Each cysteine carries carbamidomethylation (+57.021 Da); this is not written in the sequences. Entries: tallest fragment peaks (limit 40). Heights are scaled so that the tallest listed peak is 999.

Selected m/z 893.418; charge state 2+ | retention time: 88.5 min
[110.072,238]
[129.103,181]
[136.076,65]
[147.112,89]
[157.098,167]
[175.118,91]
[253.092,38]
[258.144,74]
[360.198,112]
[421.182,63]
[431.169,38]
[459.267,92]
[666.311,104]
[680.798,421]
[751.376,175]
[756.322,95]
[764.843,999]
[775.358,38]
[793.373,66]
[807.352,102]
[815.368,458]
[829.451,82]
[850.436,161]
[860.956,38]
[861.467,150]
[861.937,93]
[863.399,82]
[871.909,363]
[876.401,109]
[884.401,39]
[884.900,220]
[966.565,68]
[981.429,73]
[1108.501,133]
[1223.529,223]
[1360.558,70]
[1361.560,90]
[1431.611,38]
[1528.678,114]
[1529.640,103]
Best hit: [+43.0058]-ITPAHDQNDYEVGQR
Est. probability: 99%
PTMs: carbamylation on the N-terminus
Chemical formula: C74H112N24O28
Theoretical neutral mass: 1784.8078 Da
Share of listed intensity explained: 68%
Organism: Homo sapiens
Order taken from the database: Q7-D9, Y10-E11, G13-Q14
Peak annotations: {"y13++": 764.843, "y14++": 815.368, "y11++": 680.798, "imm H": 110.072, "y10+": 1223.529, "parent-NH3++": 884.900, "a1+": 129.103, "y6+": 751.376, "b1+": 157.098, "y9+": 1108.501, "y13+": 1528.678, "y3+": 360.198, "y13-NH3++": 756.322, "y4+": 459.267, "y1+": 175.118, "b2+": 258.144, "imm Y": 136.076, "internal PAHD": 421.182, "parent-H2O++": 884.401, "y12+": 1431.611, "internal HD": 253.092}

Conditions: The biological source of the sample is Homo sapiens. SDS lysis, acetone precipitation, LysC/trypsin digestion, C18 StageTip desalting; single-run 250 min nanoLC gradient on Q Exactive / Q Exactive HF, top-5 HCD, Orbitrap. Recorded for this sample: material: cell line; strain: IGROV1CP. Proteolytic enzyme: trypsin. The fragments were produced by HCD.